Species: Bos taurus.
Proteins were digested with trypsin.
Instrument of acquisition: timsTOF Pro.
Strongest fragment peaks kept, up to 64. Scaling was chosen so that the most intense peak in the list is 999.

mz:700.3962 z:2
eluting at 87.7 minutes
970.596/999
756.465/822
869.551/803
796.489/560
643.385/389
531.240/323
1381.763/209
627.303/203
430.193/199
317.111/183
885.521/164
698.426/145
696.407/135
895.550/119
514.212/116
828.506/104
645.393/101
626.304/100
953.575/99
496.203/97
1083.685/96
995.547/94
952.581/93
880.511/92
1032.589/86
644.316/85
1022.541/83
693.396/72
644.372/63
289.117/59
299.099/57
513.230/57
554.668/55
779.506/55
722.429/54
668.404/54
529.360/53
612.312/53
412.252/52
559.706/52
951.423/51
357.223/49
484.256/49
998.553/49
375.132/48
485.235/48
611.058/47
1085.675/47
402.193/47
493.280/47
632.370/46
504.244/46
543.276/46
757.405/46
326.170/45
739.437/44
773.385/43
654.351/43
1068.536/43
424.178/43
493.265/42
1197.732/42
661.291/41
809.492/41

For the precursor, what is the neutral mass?
Computed: 1398.778 Da. Method: (m/z − 1.00728) × 2.

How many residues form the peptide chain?
12 amino acid residues.

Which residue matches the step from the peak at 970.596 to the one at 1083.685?
Spacing 113.089 -> leucine or isoleucine (L/I), residue mass 113.084.

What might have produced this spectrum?
DSNLTLLNQLLR
Assignment confidence: very strong, 99%

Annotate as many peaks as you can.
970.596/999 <y8+>
756.465/822 <y6+>
869.551/803 <y7+>
796.489/560 <?>
643.385/389 <y5+>
531.240/323 <b5+>
1381.763/209 <?>
627.303/203 <b6-NH3+>
430.193/199 <b4+>
317.111/183 <b3+>
885.521/164 <?>
698.426/145 <?>
696.407/135 <?>
895.550/119 <?>
514.212/116 <b5-NH3+>
828.506/104 <?>
645.393/101 <?>
626.304/100 <b6-H2O+>
953.575/99 <y8-NH3+>
496.203/97 <?>
1083.685/96 <y9+>
995.547/94 <?>
952.581/93 <y8-H2O+>
880.511/92 <?>
1032.589/86 <?>
644.316/85 <b6+>
1022.541/83 <?>
693.396/72 <?>
644.372/63 <?>
289.117/59 <a3+>
299.099/57 <b3-H2O+>
513.230/57 <b5-H2O+>
554.668/55 <?>
779.506/55 <?>
722.429/54 <?>
668.404/54 <?>
529.360/53 <?>
612.312/53 <?>
412.252/52 <?>
559.706/52 <?>
951.423/51 <?>
357.223/49 <?>
484.256/49 <?>
998.553/49 <?>
375.132/48 <?>
485.235/48 <?>
611.058/47 <?>
1085.675/47 <?>
402.193/47 <a4+>
493.280/47 <?>
632.370/46 <?>
504.244/46 <?>
543.276/46 <?>
757.405/46 <b7+>
326.170/45 <?>
739.437/44 <y6-NH3+>
773.385/43 <?>
654.351/43 <?>
1068.536/43 <?>
424.178/43 <?>
493.265/42 <?>
1197.732/42 <y10+>
661.291/41 <?>
809.492/41 <?>

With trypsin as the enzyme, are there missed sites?
No missed sites.

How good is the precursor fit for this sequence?
From the calculated m/z, 700.3988, an error of -3.7 ppm follows.